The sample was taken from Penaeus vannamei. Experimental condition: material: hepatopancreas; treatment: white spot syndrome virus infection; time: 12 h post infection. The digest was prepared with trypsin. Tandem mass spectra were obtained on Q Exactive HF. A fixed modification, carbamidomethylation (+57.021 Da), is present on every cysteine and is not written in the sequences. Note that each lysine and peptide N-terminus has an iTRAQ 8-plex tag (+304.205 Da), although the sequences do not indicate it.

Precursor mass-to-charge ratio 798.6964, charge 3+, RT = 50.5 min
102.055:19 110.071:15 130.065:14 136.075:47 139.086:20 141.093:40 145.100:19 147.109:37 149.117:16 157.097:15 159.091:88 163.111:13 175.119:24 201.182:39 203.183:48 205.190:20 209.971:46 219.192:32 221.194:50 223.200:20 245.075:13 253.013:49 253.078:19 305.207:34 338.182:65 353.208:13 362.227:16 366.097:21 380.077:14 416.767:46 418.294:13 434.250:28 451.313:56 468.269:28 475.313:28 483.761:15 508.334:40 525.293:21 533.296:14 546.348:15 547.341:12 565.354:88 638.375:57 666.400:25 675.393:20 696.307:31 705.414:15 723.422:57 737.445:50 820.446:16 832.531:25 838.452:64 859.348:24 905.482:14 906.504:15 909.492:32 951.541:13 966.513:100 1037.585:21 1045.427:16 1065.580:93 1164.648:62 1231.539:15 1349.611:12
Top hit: GIAETEEDEAWYWGDYR - 80% or another sequence or form - 20%
Peaks accounted for: 159.091 is imm(W) | 338.182 is y2 | 136.075 is imm(Y) | 696.307 is y5 | 475.313 is b2 | 175.119 is y1 | 675.393 is b4 | 102.055 is imm(E) | 1045.427 is y7 | 362.227 is b1 | 546.348 is b3 | 905.482 is b6 | 1349.611 is b10